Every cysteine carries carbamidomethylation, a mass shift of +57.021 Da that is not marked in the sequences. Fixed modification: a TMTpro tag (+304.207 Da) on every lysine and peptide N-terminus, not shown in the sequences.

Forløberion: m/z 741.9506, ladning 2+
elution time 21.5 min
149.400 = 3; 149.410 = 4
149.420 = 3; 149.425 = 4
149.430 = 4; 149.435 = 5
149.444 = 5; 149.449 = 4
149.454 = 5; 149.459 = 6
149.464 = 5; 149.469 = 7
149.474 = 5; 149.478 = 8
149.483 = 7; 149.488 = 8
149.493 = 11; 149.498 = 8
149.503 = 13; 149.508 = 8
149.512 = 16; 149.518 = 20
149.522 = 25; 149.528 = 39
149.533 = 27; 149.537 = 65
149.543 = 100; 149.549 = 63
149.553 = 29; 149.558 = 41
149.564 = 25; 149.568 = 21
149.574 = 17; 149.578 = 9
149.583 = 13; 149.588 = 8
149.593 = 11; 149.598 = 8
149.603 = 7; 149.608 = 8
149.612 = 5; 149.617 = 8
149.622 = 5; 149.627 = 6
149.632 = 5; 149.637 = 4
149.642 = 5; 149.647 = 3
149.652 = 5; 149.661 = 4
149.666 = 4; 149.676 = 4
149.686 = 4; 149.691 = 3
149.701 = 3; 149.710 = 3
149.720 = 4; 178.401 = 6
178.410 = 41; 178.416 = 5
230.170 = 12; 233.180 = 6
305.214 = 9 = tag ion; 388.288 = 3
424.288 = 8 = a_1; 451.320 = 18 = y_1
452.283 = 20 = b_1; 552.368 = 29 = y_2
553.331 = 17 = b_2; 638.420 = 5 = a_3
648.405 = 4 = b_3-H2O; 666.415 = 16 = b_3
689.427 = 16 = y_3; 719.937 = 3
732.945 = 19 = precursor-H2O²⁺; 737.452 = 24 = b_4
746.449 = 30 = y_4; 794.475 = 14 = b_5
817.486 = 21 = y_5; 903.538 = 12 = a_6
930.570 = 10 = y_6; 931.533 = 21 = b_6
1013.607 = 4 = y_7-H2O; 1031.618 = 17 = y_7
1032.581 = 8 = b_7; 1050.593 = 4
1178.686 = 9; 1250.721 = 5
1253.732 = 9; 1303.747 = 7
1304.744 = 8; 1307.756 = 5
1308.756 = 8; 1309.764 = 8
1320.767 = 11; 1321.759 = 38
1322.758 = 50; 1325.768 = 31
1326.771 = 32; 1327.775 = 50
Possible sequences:
- FTLAGHTK, probability 99%
Theoretical neutral mass: 1481.8851 Da
Neutral mass: 1481.887 Da
Residues the ladder does not order: none

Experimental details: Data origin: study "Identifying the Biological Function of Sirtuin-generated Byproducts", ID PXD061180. Source species: Homo sapiens. Sample conditions: strain: HCT116; material: cell lysate; extract: soluble fraction after 48-58 °C heat gradient; multiplexed treatments: water control, O-acetyl-ADP-ribose, ADP-ribose, nicotinamide, NAD, AMP (1 mM each). The digestion used trypsin. Spectra were acquired by HCD fragmentation; the instrument was Orbitrap Fusion Lumos.